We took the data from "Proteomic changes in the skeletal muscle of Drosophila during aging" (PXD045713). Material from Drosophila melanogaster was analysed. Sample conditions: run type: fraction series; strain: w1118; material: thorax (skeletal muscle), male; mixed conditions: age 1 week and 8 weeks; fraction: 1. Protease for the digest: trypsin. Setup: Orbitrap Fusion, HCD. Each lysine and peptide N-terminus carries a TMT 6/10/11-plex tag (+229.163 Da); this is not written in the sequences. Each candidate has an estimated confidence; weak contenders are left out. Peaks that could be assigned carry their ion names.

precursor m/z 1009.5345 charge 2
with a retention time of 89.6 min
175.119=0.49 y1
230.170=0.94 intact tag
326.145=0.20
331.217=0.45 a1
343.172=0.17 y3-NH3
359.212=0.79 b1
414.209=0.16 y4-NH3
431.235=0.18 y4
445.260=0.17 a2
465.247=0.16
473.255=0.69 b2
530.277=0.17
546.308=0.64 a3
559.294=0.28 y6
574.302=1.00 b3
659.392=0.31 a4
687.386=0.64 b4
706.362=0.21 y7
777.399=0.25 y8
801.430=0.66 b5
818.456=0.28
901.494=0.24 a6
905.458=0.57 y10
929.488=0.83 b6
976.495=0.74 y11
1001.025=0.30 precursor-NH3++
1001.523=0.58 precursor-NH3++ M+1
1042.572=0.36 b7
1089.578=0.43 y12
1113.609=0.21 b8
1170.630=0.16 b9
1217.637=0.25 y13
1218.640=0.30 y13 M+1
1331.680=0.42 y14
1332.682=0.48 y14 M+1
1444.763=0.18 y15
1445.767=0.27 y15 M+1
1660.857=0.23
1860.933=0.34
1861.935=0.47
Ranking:
1. ENTLNQLAGAAFGAAGQR (99%)
Mods: only the fixed ones | Backbone bonds with an ion: 14 of 17 | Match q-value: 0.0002 | Observed mass: 2017.054 Da | Stretches of unproven order: G13-A14, A15-Q17